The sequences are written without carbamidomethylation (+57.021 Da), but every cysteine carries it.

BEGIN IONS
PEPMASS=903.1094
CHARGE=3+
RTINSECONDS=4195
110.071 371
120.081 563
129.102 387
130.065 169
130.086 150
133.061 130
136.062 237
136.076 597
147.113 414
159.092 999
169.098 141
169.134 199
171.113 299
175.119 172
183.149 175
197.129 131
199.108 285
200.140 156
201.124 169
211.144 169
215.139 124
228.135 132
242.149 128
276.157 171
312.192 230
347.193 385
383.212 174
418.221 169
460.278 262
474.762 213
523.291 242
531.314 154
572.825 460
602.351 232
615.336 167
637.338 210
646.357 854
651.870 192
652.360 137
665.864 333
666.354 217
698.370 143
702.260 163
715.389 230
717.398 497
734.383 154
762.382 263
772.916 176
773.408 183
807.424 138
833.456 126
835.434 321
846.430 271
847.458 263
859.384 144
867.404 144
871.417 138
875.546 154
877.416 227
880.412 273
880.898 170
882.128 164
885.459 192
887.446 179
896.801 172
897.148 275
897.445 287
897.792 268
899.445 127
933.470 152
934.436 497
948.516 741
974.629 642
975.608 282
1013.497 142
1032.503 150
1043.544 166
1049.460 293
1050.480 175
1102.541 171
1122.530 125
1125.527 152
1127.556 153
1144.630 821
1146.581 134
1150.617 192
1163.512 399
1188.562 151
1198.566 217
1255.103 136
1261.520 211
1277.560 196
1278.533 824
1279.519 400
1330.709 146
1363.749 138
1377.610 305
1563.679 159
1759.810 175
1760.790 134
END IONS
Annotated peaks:
147.11 y1
276.16 y2
347.19 y3
460.28 y4
531.31 y5
602.35 y6
762.38 y7
877.42 y8
934.44 y9
1049.46 y10
1163.51 y11
1278.53 y12
1377.61 y13
1563.68 y14
1759.81 y16
880.41 y16(2+)
1198.57 y22(2+)
1255.10 y23(2+)
199.11 b2
312.19 b3
698.37 b7
835.43 b8
418.22 b8(2+)
948.52 b9
474.76 b9(2+)
523.29 b10(2+)
1144.63 b11
572.83 b11(2+)
1330.71 b12
665.86 b12(2+)
715.39 b13(2+)
772.92 b14(2+)
887.45 b16(2+)
129.10 y1-H2O
130.09 y1-NH3
1261.52 y12-NH3
171.11 a2
897.45 precursor-NH3(3+)
169.13 internal-PV-CO
183.15 internal-PI-CO
197.13 internal-PV
201.12 internal-IS
211.14 internal-PI
110.07 imm H
159.09 imm W
Best hit: TPISDALHLPVWVDNDGN[+0.9840]CAALAEK
Match probability: 0.99
Competing matches: none close
Modifications: deamidation on N18; Chemical formula: C118H183N31O40S; Monoisotopic mass: 2706.2959 Da; Error: +3.9 ppm

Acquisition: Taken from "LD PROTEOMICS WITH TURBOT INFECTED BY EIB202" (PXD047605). The specimen is from Scophthalmus maximus. The protein sample was treated with trypsin for digestion. Peptides were fragmented with HCD and the spectra were recorded on Q Exactive HF.